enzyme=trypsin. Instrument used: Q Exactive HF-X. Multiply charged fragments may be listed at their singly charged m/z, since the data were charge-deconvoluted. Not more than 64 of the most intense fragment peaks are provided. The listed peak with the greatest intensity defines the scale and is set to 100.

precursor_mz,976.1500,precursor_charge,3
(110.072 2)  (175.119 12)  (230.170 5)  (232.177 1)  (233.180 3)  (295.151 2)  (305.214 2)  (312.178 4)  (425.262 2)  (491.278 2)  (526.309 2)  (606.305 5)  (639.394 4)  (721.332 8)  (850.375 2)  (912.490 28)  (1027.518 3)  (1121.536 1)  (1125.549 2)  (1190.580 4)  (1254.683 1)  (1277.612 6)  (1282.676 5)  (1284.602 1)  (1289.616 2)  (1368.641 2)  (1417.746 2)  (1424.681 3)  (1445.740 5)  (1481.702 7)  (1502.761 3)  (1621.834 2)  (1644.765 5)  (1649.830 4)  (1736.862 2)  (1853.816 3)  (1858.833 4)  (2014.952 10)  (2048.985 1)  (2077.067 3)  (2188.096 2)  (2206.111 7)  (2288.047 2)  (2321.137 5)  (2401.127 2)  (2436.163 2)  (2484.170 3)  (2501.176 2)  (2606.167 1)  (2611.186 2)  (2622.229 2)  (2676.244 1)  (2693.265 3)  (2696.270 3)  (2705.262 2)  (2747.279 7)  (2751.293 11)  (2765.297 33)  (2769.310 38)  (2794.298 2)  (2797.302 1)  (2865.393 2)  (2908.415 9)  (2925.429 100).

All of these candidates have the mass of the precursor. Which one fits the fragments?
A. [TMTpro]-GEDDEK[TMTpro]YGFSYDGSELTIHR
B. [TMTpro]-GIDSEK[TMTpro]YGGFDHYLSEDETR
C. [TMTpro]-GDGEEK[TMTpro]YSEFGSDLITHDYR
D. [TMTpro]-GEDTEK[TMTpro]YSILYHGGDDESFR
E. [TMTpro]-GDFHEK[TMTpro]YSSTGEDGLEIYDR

Answer: A
Totals of matched b and y ions: 28 for A, 2 for B, 1 for C, 5 for D and 2 for E.

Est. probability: 0.99
Ion assignments:
H immonium: 110.072
y1: 175.119
y2-17: 295.151
tag ion: 305.214
y2: 312.178
y3: 425.262
b2: 491.278
y4: 526.309
b3: 606.305
y5: 639.394
b4: 721.332
b5: 850.375
y8: 912.490
y9: 1027.518
y10: 1190.580
a6: 1254.683
y11: 1277.612
b6: 1282.676
a7: 1417.746
y12: 1424.681
b7: 1445.740
y13: 1481.702
b8: 1502.761
a9: 1621.834
y14: 1644.765
b9: 1649.830
b10: 1736.862
b12: 2014.952
y15: 2077.067
y16-18: 2188.096
y16: 2206.111
b15: 2288.047
y17: 2321.137
b16: 2401.127
y18: 2436.163
b17-18: 2484.170